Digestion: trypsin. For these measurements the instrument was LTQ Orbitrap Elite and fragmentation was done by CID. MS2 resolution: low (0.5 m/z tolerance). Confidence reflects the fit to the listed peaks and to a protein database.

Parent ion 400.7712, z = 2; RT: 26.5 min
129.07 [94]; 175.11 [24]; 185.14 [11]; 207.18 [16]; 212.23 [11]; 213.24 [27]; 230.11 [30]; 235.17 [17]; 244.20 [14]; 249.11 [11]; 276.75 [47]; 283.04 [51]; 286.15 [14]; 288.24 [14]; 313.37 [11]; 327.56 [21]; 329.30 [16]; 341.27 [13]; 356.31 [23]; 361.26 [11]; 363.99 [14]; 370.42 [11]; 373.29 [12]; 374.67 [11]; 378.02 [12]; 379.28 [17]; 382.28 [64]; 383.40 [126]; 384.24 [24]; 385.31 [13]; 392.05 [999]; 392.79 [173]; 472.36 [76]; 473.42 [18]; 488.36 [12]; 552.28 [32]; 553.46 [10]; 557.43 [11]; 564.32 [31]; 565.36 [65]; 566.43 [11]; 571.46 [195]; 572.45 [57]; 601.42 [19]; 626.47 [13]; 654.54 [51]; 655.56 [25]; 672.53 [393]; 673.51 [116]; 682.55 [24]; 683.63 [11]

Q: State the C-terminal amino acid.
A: That is arginine (R).

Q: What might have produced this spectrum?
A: KTVALLR (0.95)

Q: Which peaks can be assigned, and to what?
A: y1 at 175.11 | b2-NH3 at 213.24 | b2 at 230.11 | b4-H2O at 382.28 | y3-H2O or b4-NH3 at 383.40 | p-H2O(2+) at 392.05 | y4 at 472.36 | y4+i at 473.42 | y5 at 571.46 | y5+i at 572.45 | y6-H2O at 654.54 | y6-H2O+i at 655.56 | y6 at 672.53 | y6+i at 673.51